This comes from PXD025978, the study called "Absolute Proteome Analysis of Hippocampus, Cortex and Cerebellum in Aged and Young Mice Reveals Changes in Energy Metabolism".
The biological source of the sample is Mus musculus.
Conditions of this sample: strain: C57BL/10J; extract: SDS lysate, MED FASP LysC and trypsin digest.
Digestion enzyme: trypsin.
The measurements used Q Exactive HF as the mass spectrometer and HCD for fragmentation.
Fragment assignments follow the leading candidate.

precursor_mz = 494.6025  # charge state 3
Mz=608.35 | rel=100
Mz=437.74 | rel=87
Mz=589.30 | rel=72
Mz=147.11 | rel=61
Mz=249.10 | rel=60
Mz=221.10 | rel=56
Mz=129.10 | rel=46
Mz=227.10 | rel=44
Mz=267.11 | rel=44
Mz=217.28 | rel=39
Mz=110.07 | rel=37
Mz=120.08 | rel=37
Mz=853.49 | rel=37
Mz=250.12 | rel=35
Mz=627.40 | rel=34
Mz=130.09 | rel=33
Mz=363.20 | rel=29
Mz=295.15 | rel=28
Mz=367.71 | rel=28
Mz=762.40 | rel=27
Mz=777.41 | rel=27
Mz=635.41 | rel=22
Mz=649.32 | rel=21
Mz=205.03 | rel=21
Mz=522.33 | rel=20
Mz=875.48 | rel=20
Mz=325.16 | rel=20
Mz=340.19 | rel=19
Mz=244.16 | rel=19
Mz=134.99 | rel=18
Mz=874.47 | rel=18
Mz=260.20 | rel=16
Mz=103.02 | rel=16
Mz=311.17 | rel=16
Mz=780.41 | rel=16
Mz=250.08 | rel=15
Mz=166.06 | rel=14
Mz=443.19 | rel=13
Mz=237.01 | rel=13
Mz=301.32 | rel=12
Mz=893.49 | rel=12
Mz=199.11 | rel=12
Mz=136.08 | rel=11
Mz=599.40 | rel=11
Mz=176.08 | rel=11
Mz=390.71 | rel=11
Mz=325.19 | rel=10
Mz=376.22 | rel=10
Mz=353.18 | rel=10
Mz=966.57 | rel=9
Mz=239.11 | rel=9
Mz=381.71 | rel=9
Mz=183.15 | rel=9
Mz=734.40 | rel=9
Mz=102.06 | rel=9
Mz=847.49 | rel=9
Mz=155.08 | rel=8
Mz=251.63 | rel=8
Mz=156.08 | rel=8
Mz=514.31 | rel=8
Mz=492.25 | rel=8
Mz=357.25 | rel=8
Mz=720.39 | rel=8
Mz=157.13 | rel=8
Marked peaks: [(147.11, "y1"), (250.12, "y2"), (363.20, "y3"), (492.25, "y4"), (589.30, "y5"), (295.15, "y5 2+"), (608.35, "y10 2+"), (267.11, "b2"), (780.41, "b6"), (390.71, "b6 2+"), (893.49, "b7"), (129.10, "y1-H2O"), (130.09, "y1-NH3"), (249.10, "b2-H2O"), (251.63, "b4-H2O 2+"), (649.32, "b5-H2O"), (325.16, "b5-H2O 2+"), (762.40, "b6-H2O"), (381.71, "b6-H2O 2+"), (875.48, "b7-H2O"), (102.06, "a1"), (239.11, "a2"), (199.11, "int(PE-CO)"), (227.10, "int(PE)"), (340.19, "int(IPE)"), (443.19, "int(PELC)"), (514.31, "int(PRFL)"), (627.40, "int(PRFLI)"), (110.07, "immonium H"), (120.08, "immonium F")]
Best hit: EHPRFLIPELCK
Conf.: 99%
Other contenders: -
Mods: none; Intensity explained: 58%; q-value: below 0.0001; Species: Mus musculus